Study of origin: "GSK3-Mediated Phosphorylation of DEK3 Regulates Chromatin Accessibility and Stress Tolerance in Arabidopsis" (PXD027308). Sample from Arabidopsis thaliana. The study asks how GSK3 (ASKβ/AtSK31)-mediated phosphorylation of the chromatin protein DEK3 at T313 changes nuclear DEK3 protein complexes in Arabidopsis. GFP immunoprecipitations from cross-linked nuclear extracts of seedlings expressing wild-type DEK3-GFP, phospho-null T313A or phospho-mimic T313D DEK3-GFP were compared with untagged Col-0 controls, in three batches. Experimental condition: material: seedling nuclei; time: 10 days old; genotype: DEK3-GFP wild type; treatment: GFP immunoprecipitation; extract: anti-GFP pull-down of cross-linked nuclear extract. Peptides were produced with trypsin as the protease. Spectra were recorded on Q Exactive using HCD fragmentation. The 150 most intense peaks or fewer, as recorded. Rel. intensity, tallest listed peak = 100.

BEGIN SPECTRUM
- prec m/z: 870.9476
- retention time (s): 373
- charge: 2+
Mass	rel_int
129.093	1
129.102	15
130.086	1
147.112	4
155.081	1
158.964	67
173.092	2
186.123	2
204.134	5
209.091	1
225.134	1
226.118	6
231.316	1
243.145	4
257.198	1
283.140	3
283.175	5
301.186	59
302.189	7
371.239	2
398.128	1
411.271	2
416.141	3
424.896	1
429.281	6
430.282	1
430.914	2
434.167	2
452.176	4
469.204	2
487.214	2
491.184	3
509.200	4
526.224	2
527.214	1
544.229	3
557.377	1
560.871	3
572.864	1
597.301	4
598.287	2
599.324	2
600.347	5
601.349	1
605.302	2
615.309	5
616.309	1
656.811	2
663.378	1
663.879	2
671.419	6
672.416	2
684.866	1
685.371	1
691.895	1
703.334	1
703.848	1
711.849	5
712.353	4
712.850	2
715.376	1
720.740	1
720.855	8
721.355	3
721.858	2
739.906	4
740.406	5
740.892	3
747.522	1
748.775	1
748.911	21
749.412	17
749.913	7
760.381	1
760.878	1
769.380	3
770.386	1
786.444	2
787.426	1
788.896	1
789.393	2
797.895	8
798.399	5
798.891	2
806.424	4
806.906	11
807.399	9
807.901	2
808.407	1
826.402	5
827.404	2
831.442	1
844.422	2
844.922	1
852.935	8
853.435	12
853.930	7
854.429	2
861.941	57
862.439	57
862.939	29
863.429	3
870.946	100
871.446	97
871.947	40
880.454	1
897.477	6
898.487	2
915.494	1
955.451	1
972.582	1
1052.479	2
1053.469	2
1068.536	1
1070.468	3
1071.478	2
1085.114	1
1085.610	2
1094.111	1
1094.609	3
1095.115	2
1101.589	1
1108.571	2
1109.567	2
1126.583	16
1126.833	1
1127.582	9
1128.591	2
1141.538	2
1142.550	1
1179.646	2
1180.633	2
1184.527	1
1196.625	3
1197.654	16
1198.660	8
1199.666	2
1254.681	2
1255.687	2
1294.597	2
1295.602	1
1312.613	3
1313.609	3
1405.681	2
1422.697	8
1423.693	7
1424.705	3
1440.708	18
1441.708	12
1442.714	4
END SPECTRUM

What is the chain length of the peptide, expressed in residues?
It contains 16 residues.

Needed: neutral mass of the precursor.
1739.881 Da, calculated as (m/z − 1.00728) × 2.

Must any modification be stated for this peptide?
No, none.

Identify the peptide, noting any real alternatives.
EDGNKPGKEDNKKPGK
Certainty: secure, 99%
Competing matches: nothing close

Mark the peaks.
129.102 → y1-H2O
130.086 → y1-NH3
147.112 → y1
155.081 → internal PG
186.123 → y2-H2O
204.134 → y2
243.145 → internal NK
257.198 → internal KK
283.175 → y3-H2O
301.186 → y3
302.189 → y3 isotope
371.239 → internal NKK
398.128 → b4-H2O
411.271 → y4-H2O
416.141 → b4
429.281 → y4
430.282 → y4 isotope
487.214 → internal KEDN
526.224 → b5-H2O
527.214 → b5-NH3
544.229 → b5
557.377 → y5
599.324 → y11²⁺
656.811 → b12²⁺
663.378 → y12²⁺
663.879 → y12²⁺ isotope
671.419 → y6
672.416 → y6 isotope
711.849 → b13-H2O²⁺
712.353 → b13-H2O²⁺ isotope
712.850 → b13-H2O²⁺ 2nd isotope
720.855 → b13²⁺
721.355 → b13²⁺ isotope
721.858 → b13²⁺ 2nd isotope
739.906 → y14-H2O²⁺
740.406 → y14-NH3²⁺
748.911 → y14²⁺
749.412 → y14²⁺ isotope
749.913 → y14²⁺ 2nd isotope
760.381 → b14-H2O²⁺
760.878 → b14-NH3²⁺
769.380 → b14²⁺
786.444 → y7
788.896 → b15-H2O²⁺
789.393 → b15-H2O²⁺ isotope
797.895 → b15²⁺
798.399 → b15²⁺ isotope
806.424 → y15²⁺
826.402 → b8
827.404 → b8 isotope
861.941 → precursor-H2O²⁺
862.439 → precursor-H2O²⁺ isotope
862.939 → precursor-H2O²⁺ 2nd isotope
870.946 → precursor²⁺
871.446 → precursor²⁺ isotope
871.947 → precursor²⁺ 2nd isotope
897.477 → y8-H2O
898.487 → y8-H2O isotope
915.494 → y8
955.451 → b9
1070.468 → b10
1071.478 → b10 isotope
1179.646 → y11-H2O
1180.633 → y11-NH3
1184.527 → b11
1197.654 → y11
1198.660 → y11 isotope
1199.666 → y11 2nd isotope
1294.597 → b12-H2O
1295.602 → b12-H2O isotope
1312.613 → b12
1313.609 → b12 isotope
1422.697 → b13-H2O
1423.693 → b13-H2O isotope
1424.705 → b13-H2O 2nd isotope
1440.708 → b13
1441.708 → b13 isotope
1442.714 → b13 2nd isotope

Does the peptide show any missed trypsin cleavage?
The enzyme failed to cut after K8 and K12, giving a count of 2.

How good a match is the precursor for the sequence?
Error +0.2 ppm vs. calculated m/z 870.9474.

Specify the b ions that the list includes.
b4, b5, b8, b9, b10, b11, b12, b13, b14 and b15.

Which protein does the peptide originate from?
Immunoglobulin G-binding protein A (spa, P38507, Staphylococcus aureus), residues 345 to 360.